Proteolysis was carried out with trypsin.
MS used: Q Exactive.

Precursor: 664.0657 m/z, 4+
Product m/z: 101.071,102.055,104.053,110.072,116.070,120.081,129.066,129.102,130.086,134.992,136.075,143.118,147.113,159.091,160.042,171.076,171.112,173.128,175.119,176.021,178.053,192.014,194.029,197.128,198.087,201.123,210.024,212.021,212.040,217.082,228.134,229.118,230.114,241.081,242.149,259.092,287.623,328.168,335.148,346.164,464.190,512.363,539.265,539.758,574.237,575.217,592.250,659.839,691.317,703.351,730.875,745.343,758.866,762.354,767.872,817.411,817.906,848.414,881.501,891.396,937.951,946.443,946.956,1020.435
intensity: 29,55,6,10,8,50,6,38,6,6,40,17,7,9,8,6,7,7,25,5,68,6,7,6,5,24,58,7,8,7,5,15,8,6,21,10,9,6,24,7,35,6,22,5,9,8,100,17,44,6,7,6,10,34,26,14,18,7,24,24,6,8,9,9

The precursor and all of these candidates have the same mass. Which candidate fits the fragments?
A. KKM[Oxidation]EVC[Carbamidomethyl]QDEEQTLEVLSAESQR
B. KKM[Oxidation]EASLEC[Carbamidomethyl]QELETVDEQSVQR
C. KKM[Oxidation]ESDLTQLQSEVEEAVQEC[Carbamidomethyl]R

It is C, KKM[Oxidation]ESDLTQLQSEVEEAVQEC[Carbamidomethyl]R.

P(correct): 99%
Annotation:
175.12  y1
335.15  y2
464.19  y3
592.25  y4
691.32  y5
346.16  y5++
762.35  y6
891.40  y7
1020.44  y8
129.10  b2++
848.41  b7
539.27  b9++
659.84  b11++
703.35  b12++
767.87  b13++
817.41  b14++
946.44  b16++
574.24  y4-H2O
575.22  y4-NH3
287.62  y4-H2O++
758.87  b13-H2O++
143.12  internal AV-CO
171.11  internal AV
201.12  internal DL-CO
217.08  internal ES
228.13  internal VQ
229.12  internal DL
230.11  internal TQ
241.08  internal EE-H2O
242.15  internal QL
259.09  internal EE
101.07  Q immonium
102.06  E immonium
104.05  M immonium
817.91  b14++ M+1